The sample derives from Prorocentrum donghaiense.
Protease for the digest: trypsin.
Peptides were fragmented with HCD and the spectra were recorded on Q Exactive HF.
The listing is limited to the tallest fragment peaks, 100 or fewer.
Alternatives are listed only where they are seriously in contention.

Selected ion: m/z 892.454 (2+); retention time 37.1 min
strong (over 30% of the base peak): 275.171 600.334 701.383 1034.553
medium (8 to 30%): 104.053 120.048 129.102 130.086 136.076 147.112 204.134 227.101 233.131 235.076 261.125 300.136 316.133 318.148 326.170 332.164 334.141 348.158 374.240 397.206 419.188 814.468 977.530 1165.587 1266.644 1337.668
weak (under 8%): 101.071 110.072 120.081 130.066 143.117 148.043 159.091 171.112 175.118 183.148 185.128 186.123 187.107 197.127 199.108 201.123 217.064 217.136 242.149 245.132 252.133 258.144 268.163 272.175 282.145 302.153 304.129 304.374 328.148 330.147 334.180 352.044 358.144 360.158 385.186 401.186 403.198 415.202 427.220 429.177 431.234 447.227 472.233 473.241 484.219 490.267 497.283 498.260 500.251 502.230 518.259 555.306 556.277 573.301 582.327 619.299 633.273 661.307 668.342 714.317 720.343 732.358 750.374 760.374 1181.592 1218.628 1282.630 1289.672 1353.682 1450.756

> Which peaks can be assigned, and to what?
y1 (147.112), y2 (204.134), y3 (275.171), y4 (374.240), y6 (600.334), y7 (701.383), y8 (814.468), y9 (977.530), y10 (1034.553), y11 (1165.587), y12 (1266.644), y13 (1337.668), y14 (1450.756), b2 (187.107), b3 (334.141), b4 (447.227), b5 (518.259), y1-H2O (129.102), y1-NH3 (130.086), y2-H2O (186.123), y3-NH3 (258.144), y6-H2O (582.327), b3-H2O (316.133), b5-H2O (500.251), a5 (490.267), int(VA-CO) (143.117), int(VA) (171.112), int(LA) (185.128), int(TP) (199.108), int(SM(+15.99)-H2O) (217.064), int(PE) (227.101), int(M(+15.99)L-CO) (233.131), int(SM(+15.99)) (235.076), int(M(+15.99)L) (261.125), int(PEV) (326.170), int(TPE) (328.148), int(SM(+15.99)L-H2O) (330.147), int(M(+15.99)LA) (332.164), int(SM(+15.99)L) (348.158), int(PEVA) (397.206), int(TPEV) (427.220), imm M (104.053), imm Y (136.076)

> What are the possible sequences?
1) VSM(+15.99)LATMGYITPEVAGK (99%)

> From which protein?
Uncharacterized protein (PCOR1329_LOCUS20002, A0ABN9RH50, Prorocentrum cordatum), residues 311 to 327 (shared; other genes: 7).